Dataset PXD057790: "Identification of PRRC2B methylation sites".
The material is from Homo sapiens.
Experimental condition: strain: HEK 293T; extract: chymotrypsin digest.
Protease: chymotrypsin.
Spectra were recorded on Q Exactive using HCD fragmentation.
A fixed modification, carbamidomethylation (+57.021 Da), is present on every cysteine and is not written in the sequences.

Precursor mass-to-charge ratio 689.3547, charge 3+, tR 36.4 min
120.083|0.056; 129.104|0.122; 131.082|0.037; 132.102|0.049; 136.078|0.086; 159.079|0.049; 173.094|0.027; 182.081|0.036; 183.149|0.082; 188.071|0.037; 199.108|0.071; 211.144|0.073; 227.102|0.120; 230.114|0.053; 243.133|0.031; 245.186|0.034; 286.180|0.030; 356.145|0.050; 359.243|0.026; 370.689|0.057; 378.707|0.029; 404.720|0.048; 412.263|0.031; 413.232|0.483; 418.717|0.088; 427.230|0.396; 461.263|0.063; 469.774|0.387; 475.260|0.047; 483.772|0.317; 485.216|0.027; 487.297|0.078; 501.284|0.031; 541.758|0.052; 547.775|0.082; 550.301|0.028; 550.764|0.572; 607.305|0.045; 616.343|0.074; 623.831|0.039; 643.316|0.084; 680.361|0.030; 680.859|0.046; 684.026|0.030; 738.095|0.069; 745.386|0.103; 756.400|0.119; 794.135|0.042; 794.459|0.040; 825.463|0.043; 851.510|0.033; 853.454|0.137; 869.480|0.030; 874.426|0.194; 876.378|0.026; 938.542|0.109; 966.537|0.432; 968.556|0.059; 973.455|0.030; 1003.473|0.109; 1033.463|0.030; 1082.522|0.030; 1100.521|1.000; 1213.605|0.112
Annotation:
  132.102 y1
  359.243 y3
  487.297 y4
  616.343 y5
  745.386 y6
  874.426 y7
  1003.473 y8
  1100.521 y9
  550.764 y9^2
  1213.605 y10
  607.305 y10^2
  643.316 b5
  370.689 b6^2
  853.454 b7
  427.230 b7^2
  966.537 b8
  483.772 b8^2
  1082.522 y9-18
  541.758 y9-18^2
  227.102 b2-17
  418.717 b7-17^2
  475.260 b8-17^2
  825.463 a7
  938.542 a8
  183.149 internal PL-28
  211.144 internal PL
  356.145 internal PEE
Peptide: DKRENPLLPEEEEQRAI
Chance of being right: 99%
Close rivals: n/a
PTMs: none; Calculated mass: 2065.0440 Da; Precursor error: -0.8 ppm; Source protein: Eukaryotic translation initiation factor 4 gamma 2 (EIF4G2, P78344); Position in protein: 186-202; Organism: Homo sapiens; Neutral mass: 2065.042 Da; Termini: one end was not made by the enzyme; Stretches of unproven order: D1-N5, R15-A16